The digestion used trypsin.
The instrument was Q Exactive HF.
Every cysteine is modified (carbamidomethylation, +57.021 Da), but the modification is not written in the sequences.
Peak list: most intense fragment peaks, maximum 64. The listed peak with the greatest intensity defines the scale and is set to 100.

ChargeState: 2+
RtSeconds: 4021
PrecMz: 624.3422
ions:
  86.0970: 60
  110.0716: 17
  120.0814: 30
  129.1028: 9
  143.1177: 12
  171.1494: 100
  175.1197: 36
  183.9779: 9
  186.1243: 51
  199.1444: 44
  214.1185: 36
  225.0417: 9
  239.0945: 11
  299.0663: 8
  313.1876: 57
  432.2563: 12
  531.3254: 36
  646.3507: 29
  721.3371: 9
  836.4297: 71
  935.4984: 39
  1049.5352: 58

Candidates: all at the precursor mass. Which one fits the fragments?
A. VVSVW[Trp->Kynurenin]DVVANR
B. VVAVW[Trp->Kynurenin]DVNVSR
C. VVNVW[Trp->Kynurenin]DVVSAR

VVNVW[Trp->Kynurenin]DVVSAR, option C. Matched b and y ion counts: 3 for A, 3 for B and 9 for C.

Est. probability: 0.90
Marked peaks: 175.1197: y1, 432.2563: y4, 531.3254: y5, 646.3507: y6, 836.4297: y7, 935.4984: y8, 1049.5352: y9, 199.1444: b2, 313.1876: b3, 171.1494: a2, 186.1243: int. VN-28, 214.1185: int. VN